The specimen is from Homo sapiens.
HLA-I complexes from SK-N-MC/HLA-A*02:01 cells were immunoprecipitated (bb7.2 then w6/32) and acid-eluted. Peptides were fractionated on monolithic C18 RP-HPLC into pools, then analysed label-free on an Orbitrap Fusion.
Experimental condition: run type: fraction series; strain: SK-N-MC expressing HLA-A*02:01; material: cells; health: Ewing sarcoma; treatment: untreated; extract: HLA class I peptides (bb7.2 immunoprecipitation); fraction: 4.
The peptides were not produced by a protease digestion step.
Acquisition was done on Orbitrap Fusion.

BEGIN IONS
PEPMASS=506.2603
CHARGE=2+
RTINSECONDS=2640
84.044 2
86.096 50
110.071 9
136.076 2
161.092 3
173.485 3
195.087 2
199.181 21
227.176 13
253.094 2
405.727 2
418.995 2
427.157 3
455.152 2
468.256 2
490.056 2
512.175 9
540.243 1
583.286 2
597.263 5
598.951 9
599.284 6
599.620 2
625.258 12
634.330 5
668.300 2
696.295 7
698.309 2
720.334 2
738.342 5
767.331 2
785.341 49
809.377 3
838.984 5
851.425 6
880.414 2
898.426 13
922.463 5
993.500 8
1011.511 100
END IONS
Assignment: ILSDDHGLAA
Match confidence: almost certain
Modifications: none
Monoisotopic mass: 1010.5033 Da
Bond coverage: 8 of 9
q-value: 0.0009
Protein: Ubiquinol-cytochrome c reductase complex assembly factor 1 (UQCC1, Q9NVA1)
Observed mass: 1010.506 Da
Residues the ladder does not order: H6-G7
What each peak is:
86.10  immonium L/I
110.07  immonium H
161.09  y2
195.09  int. HG
199.18  a2
227.18  b2
253.09  int. DH
455.15  int. SDDH
468.26  y5
583.29  y6
698.31  y7
720.33  b7-H2O
738.34  b7
767.33  y8-H2O
785.34  y8
851.43  b8
880.41  y9-H2O
898.43  y9
922.46  b9
1011.51  p